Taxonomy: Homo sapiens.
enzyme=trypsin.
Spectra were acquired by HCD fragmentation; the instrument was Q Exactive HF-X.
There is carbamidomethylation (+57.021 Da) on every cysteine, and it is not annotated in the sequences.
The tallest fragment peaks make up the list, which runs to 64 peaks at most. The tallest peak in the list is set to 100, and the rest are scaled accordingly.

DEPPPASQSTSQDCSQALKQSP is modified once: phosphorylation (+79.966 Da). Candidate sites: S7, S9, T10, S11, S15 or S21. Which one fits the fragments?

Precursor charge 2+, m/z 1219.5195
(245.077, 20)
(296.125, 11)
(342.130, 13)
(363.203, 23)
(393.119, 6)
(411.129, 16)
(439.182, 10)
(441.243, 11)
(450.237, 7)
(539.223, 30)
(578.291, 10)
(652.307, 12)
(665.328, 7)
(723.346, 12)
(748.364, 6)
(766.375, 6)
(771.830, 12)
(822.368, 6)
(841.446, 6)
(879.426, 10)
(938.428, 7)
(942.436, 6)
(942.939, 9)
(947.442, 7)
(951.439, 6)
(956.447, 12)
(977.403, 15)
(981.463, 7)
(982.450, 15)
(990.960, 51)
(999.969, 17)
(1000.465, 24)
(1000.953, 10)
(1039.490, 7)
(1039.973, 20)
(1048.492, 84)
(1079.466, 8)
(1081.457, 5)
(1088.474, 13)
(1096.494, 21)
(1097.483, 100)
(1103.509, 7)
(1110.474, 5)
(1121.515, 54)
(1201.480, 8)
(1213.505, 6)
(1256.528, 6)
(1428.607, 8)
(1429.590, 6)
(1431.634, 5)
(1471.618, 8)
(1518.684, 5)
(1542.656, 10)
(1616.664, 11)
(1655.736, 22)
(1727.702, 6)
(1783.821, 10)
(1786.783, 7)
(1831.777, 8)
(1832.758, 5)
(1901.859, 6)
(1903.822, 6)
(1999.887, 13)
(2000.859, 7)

The assignment to S21 agrees with y3 at 411.129, y4 at 539.223 and y6 at 723.346, while the assignment to S15 does not. Supporting ion data: y3 at 411.129, y4 at 539.223 and y6 at 723.346. Fit: S21, not S11. Modification at S21 explains y3 at 411.129, y4 at 539.223 and y6 at 723.346; modification at T10 does not. Modification site S21, peptide DEPPPASQSTSQDCSQALKQS(+79.97)P.

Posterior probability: 99%
Annotated peaks:
m/z 245.08: b2
m/z 342.13: b3
m/z 363.20: internal-PPPA
m/z 393.12: y3-H2O
m/z 411.13: y3
m/z 439.18: b4
m/z 441.24: y4-H3PO4
m/z 450.24: internal-PPPAS
m/z 539.22: y4
m/z 578.29: internal-PPPASQ
m/z 652.31: y5
m/z 723.35: y6
m/z 822.37: b8
m/z 938.43: y8
m/z 951.44: y18-H3PO4 2+
m/z 999.97: y19-H3PO4 2+
m/z 1000.47: y19-H3PO4 2+ isotope
m/z 1048.49: y20-H3PO4 2+
m/z 1079.47: b11-H2O
m/z 1081.46: y9-NH3
m/z 1088.47: y20-H2O 2+
m/z 1097.48: b11
m/z 1213.51: y10
m/z 1428.61: y12
m/z 1518.68: y14-H3PO4
m/z 1616.66: y14
m/z 1727.70: y15-NH3
m/z 1831.78: y16
m/z 1901.86: y18-H3PO4